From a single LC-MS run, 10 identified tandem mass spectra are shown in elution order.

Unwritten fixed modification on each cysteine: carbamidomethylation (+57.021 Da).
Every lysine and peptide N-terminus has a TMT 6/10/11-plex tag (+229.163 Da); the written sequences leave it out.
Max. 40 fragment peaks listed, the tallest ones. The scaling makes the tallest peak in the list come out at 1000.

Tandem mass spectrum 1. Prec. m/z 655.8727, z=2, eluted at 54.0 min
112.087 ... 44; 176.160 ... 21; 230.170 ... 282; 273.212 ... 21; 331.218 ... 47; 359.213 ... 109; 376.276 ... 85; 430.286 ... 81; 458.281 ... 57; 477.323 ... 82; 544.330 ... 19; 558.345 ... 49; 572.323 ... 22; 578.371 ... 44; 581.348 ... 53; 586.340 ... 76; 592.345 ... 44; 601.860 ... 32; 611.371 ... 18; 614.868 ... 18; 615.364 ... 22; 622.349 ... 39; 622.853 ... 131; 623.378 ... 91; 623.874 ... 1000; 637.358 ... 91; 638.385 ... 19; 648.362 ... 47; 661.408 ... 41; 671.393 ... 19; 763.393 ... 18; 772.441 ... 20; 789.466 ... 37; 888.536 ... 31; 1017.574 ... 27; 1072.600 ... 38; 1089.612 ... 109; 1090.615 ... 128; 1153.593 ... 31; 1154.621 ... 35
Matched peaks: 230.17 = intact tag, 331.22 = a1, 359.21 = b1, 376.28 = y1, 430.29 = a2, 458.28 = b2, 477.32 = y2, 558.35 = a3, 578.37 = y3, 586.34 = b3, 623.87 = p-CH4SO++, 661.41 = y4-CH4SO, 789.47 = y5-CH4SO, 888.54 = y6-CH4SO
Leading candidate: EVQM[Oxidation]TTK, probability 99%
Calculated mass: 1309.7317 Da
Intensity explained: 64%

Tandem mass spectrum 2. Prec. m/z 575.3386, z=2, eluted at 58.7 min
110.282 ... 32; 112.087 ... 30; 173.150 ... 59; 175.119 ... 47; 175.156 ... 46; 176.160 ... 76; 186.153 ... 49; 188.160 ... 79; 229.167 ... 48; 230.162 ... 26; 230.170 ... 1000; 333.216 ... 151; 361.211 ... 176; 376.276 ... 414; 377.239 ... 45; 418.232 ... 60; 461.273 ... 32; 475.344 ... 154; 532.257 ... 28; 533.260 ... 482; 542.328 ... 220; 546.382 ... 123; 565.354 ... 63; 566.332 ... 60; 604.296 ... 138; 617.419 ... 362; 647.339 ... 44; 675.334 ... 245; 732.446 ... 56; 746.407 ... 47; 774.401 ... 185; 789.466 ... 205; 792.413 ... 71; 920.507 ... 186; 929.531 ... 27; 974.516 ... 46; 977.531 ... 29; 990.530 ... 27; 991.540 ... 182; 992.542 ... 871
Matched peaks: 230.17 = intact tag, 333.22 = a1, 361.21 = b1, 376.28 = y1, 418.23 = b2, 475.34 = y2, 533.26 = b3, 546.38 = y3, 566.33 = p-H2O++, 604.30 = b4, 617.42 = y4, 647.34 = a5, 675.33 = b5, 732.45 = y5, 746.41 = a6, 774.40 = b6, 789.47 = y6
Leading candidate: MGDAAVK, probability 99%
Calculated mass: 1148.6629 Da
Intensity explained: 63%

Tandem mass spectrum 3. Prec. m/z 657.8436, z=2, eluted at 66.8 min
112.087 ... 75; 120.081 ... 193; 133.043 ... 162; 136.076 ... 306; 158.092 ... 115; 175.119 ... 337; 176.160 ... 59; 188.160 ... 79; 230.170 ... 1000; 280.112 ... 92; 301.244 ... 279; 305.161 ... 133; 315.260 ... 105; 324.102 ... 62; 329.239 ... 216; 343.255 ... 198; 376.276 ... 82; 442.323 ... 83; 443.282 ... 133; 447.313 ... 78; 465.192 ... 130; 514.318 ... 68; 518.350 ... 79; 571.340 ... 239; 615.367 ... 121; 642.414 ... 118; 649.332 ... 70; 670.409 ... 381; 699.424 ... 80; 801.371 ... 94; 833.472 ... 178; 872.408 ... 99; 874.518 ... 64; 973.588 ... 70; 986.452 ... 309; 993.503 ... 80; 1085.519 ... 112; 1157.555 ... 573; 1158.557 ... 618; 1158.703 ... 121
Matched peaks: 112.09 = imm R-NH3, 120.08 = imm F, 133.04 = imm C(cam), 136.08 = imm Y, 158.09 = y1-NH3, 175.12 = y1, 230.17 = intact tag, 301.24 = a1, 305.16 = y2-NH3, 324.10 = YC internal, 329.24 = b1, 443.28 = b2, 465.19 = y3-NH3, 514.32 = b3, 571.34 = b4, 642.41 = a5, 649.33 = p-NH3++, 670.41 = b5, 801.37 = y6, 833.47 = b6, 872.41 = y7, 986.45 = y8, 993.50 = b7
Leading candidate: VNAGVYCFR, probability 99%
Calculated mass: 1313.6753 Da
Intensity explained: 65%
Another precursor seems to contribute: LVQEVAAK/2 at m/z 658.42, with 376.28 = y1, 442.32 = b2, 447.31 = y2, 518.35 = y3, 699.42 = b4, 874.52 = y6, 973.59 = y7

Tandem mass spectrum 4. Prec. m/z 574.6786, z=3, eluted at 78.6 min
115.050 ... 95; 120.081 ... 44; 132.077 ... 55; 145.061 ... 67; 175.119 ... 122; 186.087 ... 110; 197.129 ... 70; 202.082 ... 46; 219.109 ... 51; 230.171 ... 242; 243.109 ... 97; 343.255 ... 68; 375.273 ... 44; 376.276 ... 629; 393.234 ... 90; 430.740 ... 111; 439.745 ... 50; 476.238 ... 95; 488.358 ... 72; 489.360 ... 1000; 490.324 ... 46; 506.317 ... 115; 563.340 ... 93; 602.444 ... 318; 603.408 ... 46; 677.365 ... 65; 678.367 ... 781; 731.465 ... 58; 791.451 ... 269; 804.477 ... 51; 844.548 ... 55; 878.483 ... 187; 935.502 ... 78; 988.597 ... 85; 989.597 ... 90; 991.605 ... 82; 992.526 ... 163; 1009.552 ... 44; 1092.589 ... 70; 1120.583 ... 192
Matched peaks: 115.05 = GG internal, 145.06 = SG internal, 186.09 = GQ internal, 202.08 = SGG internal, 230.17 = intact tag, 243.11 = GGQ internal, 376.28 = y1, 393.23 = b1, 489.36 = y2, 506.32 = b2, 563.34 = b3, 602.44 = y3, 678.37 = b4, 791.45 = b5, 844.55 = y6, 878.48 = b6, 935.50 = b7, 992.53 = b8, 1092.59 = a9, 1120.58 = b9
Leading candidate: YLGDLSGGQILK, probability 99%
Calculated mass: 1721.0129 Da
Intensity explained: 78%

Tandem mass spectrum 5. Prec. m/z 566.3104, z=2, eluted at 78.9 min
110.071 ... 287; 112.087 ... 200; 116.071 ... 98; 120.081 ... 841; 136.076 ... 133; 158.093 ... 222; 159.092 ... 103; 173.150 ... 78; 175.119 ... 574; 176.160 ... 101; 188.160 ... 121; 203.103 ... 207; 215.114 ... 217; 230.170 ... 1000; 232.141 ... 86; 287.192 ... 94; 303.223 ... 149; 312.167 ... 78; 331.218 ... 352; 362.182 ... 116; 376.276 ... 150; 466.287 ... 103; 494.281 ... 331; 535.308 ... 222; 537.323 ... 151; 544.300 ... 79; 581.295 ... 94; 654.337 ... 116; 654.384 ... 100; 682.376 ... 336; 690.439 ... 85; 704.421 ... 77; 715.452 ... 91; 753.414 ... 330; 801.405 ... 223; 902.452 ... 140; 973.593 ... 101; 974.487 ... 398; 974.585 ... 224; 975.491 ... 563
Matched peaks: 112.09 = imm R-NH3, 120.08 = imm F, 158.09 = y1-NH3, 175.12 = y1, 215.11 = y2-NH3, 230.17 = intact tag, 232.14 = y2, 303.22 = a1, 331.22 = b1, 362.18 = y3-NH3, 535.31 = b3, 654.34 = y6, 654.38 = a4, 682.38 = b4, 753.41 = b5, 801.41 = y7
Leading candidate: TFGFAFGR, probability 99%
Calculated mass: 1130.6076 Da
Intensity explained: 57%

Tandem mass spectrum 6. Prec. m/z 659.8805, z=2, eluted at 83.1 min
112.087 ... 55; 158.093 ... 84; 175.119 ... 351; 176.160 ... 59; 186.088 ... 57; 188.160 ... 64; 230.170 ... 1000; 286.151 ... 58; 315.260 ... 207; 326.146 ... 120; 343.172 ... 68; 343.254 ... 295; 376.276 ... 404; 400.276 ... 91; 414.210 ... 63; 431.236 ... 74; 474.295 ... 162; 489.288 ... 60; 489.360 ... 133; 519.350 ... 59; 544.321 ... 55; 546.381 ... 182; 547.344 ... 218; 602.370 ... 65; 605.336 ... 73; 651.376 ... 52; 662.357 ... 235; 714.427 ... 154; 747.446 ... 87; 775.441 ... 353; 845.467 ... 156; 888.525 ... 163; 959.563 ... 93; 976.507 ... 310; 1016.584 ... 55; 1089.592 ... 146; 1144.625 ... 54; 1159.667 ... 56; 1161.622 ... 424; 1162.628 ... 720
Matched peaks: 112.09 = imm R-NH3, 158.09 = y1-NH3, 175.12 = y1, 186.09 = GQ internal, 230.17 = intact tag, 286.15 = y2-NH3, 315.26 = a1, 343.17 = y3-NH3, 343.25 = b1, 414.21 = y4-NH3, 431.24 = y4, 474.30 = b2, 544.32 = y5, 605.34 = b3, 662.36 = b4, 714.43 = y7, 747.45 = a5, 775.44 = b5, 845.47 = y8, 888.53 = b6, 959.56 = b7, 976.51 = y9, 1016.58 = b8
Leading candidate: LMMGLLAGQR, probability 99%
Calculated mass: 1317.7464 Da
Intensity explained: 59%

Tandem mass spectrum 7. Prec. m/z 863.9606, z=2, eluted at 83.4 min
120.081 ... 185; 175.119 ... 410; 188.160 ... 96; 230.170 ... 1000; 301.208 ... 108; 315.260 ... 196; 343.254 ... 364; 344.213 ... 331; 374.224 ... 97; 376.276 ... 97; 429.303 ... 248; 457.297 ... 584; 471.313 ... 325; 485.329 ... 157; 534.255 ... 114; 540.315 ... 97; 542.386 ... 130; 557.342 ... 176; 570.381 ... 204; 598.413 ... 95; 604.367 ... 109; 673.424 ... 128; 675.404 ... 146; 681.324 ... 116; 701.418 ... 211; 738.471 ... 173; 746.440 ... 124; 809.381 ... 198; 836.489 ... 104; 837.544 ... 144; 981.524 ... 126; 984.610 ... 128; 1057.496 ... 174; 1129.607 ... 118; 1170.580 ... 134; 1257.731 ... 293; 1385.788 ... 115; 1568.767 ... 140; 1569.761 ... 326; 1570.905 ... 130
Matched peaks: 120.08 = imm F, 175.12 = y1, 230.17 = intact tag, 374.22 = b2, 534.26 = b3, 540.32 = y5-NH3, 557.34 = y5, 681.32 = b4, 809.38 = b5, 1057.50 = b7, 1170.58 = b8
Leading candidate: GSCFQFTLPLATR, probability 99%
Calculated mass: 1725.9075 Da
Intensity explained: 33%

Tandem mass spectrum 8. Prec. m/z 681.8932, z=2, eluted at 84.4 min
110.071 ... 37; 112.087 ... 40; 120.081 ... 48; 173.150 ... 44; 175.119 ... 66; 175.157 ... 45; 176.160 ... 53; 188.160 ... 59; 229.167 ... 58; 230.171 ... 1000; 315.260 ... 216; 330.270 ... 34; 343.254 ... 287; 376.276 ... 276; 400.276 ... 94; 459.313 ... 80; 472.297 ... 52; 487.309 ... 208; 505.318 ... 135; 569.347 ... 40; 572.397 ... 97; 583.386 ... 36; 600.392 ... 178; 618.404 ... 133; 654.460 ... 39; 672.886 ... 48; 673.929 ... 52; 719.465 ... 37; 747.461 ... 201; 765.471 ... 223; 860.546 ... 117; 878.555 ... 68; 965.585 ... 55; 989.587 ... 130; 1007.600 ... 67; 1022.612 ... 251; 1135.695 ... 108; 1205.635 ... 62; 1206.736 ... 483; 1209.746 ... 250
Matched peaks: 112.09 = imm R-NH3, 175.12 = y1, 230.17 = intact tag, 315.26 = a1, 343.25 = b1, 672.89 = p-H2O++
Leading candidate: LTQMMQIIR, probability 85%; WAQELEK selected as M+1, probability 10%
Calculated mass: 1361.7726 Da
Intensity explained: 30%

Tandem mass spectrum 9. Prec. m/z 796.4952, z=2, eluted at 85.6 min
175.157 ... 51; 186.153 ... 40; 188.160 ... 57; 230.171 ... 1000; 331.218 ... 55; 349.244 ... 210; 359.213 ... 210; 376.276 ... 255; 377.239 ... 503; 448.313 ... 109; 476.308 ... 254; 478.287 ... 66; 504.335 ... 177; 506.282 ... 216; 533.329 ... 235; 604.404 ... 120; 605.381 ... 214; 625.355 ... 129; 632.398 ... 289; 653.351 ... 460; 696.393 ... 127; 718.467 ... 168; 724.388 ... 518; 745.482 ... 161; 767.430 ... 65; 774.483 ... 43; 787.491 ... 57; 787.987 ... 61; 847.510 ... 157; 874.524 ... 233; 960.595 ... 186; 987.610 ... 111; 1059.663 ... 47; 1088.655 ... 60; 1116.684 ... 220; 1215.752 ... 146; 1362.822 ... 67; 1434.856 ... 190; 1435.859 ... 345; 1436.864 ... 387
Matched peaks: 230.17 = intact tag, 349.24 = a1, 376.28 = y1, 377.24 = b1, 448.31 = a2, 476.31 = b2, 504.34 = y2, 533.33 = b3, 604.40 = a4, 605.38 = y3, 632.40 = b4, 718.47 = y4, 745.48 = b5, 787.49 = p-H2O++, 787.99 = p-NH3++, 847.51 = y5, 874.52 = b6, 960.60 = y6, 987.61 = b7, 1059.66 = y7, 1088.66 = b8, 1116.68 = y8, 1215.75 = y9
Leading candidate: FVGVLELTQK, probability 99%
Calculated mass: 1590.9751 Da
Intensity explained: 62%

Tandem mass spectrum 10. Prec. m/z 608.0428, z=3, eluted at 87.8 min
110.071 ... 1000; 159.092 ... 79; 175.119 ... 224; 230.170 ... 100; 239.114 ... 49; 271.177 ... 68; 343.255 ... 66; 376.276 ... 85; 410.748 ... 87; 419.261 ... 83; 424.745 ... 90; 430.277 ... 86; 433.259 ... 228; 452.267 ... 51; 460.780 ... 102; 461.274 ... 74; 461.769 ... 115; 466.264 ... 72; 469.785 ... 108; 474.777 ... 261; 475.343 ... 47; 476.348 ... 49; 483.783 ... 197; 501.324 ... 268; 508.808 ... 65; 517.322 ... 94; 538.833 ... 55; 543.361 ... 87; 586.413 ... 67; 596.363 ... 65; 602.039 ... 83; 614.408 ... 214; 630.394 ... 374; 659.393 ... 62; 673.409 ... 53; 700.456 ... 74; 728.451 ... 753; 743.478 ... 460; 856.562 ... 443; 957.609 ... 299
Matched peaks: 110.07 = imm H, 175.12 = y1, 230.17 = intact tag, 239.11 = HT internal, 271.18 = y2-NH3, 343.26 = b1, 424.75 = b6-NH3++, 430.28 = y4, 433.26 = b6++, 474.78 = b7-H2O++, 483.78 = b7++, 501.32 = b3, 538.83 = y10-H2O++, 543.36 = y5, 586.41 = a4, 602.04 = p-H2O+++, 614.41 = b4, 630.39 = y6, 700.46 = a5, 728.45 = b5, 743.48 = y7, 856.56 = y8, 957.61 = y9
Leading candidate: LGTINHTLLSIAALR, probability 99%
Calculated mass: 1821.1039 Da
Intensity explained: 81%

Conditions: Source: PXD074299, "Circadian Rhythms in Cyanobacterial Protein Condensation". The biological source of the sample is Synechococcus elongatus PCC 7942 = FACHB-805. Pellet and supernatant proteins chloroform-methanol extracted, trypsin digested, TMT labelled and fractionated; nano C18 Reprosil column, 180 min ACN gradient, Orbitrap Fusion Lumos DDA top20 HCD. Cleaved with trypsin. Instrument: Orbitrap Fusion Lumos (fragmentation by HCD).